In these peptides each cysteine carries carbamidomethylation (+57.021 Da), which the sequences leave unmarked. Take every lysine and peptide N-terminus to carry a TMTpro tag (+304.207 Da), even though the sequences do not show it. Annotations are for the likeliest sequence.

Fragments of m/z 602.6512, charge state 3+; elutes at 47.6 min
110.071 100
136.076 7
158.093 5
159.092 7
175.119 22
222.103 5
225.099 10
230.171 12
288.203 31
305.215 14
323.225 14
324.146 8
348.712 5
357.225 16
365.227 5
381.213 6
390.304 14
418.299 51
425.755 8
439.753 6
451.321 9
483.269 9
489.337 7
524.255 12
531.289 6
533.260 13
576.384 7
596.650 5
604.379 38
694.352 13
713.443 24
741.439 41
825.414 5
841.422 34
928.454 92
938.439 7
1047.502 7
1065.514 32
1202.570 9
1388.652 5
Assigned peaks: 175.119 [y(1) +R], 288.203 [y(2) +L], 531.289 [y(4) +NE], 694.352 [y(5) +Y], 841.422 [y(6) +F], 928.454 [y(7) +S], 1065.514 [y(8) +H], 533.260 [y(8)^2], 1202.570 [y(9) +H], 1388.652 [y(10) +W], 418.299 [b(1) +I], 604.379 [b(2) +W], 741.439 [b(3) +H], 439.753 [b(4)^2 +H], 483.269 [b(5)^2 +S], 158.093 [y(1)-NH3], 1047.502 [y(8)-H2O], 524.255 [y(8)-H2O^2], 390.304 [a(1)], 576.384 [a(2)], 713.443 [a(3)], 596.650 [precursor-H2O^3], 225.099 [int. HS], 324.146 [int. WH], 110.071 [immonium H], 136.076 [immonium Y], 159.092 [immonium W], 305.215 [intact tag]
ID: IWHHSFYNELR, 99%
Formula: C79[13C]7H121N21[15N]2O20
Monoisotopic mass: 1804.9334 Da
Backbone bonds with an ion: 9 of 10
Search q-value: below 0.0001
Observed mass: 1804.932 Da
Order not fixed by the main ion series: N8-E9

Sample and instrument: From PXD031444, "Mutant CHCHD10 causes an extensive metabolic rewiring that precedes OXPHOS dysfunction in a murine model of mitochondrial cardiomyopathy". The biological material was derived from Mus musculus. Digestion enzyme: trypsin. Run on Orbitrap Fusion Lumos, fragmented with HCD.